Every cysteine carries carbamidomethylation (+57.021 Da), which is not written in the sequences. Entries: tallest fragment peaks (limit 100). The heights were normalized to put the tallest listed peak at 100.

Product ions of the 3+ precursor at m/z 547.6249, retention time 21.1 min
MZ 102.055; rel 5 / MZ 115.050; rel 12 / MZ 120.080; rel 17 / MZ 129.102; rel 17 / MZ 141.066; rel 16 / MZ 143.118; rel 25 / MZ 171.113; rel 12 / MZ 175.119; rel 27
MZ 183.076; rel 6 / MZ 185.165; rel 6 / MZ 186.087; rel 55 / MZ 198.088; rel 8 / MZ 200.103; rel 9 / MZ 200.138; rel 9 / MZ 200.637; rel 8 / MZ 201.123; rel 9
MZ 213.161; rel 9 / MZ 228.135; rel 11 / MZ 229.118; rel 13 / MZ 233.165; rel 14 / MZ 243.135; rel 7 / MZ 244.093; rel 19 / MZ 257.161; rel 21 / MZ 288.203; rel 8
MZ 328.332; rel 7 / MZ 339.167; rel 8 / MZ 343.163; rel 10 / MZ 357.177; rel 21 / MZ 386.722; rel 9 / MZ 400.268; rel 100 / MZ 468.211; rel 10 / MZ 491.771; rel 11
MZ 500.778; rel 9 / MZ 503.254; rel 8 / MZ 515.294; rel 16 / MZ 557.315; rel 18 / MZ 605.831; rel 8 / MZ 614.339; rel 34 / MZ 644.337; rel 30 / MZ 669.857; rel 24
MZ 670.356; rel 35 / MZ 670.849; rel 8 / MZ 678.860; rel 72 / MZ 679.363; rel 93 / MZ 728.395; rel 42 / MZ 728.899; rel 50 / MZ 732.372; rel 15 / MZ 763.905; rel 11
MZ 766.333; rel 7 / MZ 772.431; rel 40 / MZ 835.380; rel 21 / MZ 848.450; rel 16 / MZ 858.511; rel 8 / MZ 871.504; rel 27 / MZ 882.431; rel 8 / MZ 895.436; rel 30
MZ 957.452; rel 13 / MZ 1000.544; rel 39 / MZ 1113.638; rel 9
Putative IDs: {"GGAVENLEVKEDPKR": "99%"}
Modified residues: none | Formula: C69H117N21O25 | Theoretical neutral mass: 1639.8529 Da | Explained intensity: 77% | Backbone bonds with an ion: 12 of 14 | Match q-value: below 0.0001 | Protein: Kinesin heavy chain, putative (TGME49_273560, A0A125YU28) | Protein's organism: Toxoplasma gondii | Measured neutral mass: 1639.853 Da
Annotation: y3 at 400.268, y11(2+) 13C at 679.363, y11(2+) at 678.860, b3 at 186.087, y12(2+) 13C at 728.899, y12(2+) at 728.395, y6 at 772.431, y8 at 1000.544, y11-18(2+) 13C at 670.356, y10(2+) at 614.339, y5 at 644.337, y1 at 175.119, y7 at 871.504, int AV-28 at 143.118, y11-18(2+) at 669.857, int ENL at 357.177, int EN at 244.093, y9(2+) at 557.315, y4 at 515.294, int VE at 229.118, int AV at 171.113, b2 at 115.050, y8-18(2+) at 491.771, int NL at 228.135, y13(2+) at 763.905, int VEN at 343.163, y9 at 1113.638, int VE-28 at 201.123, int NL-28 at 200.138, y8(2+) at 500.778, y6(2+) at 386.722, y10-17(2+) at 605.831, int ENL-18 at 339.167, y3(2+) at 200.637, int LE at 243.135, E immonium at 102.055

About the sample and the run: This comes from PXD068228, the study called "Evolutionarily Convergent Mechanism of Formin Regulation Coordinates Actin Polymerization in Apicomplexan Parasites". Source species: Toxoplasma gondii ME49. Sample conditions: strain: ME49; extract: in-gel tryptic digest. Proteins were subjected to digestion with trypsin. Source instrument: Orbitrap Eclipse.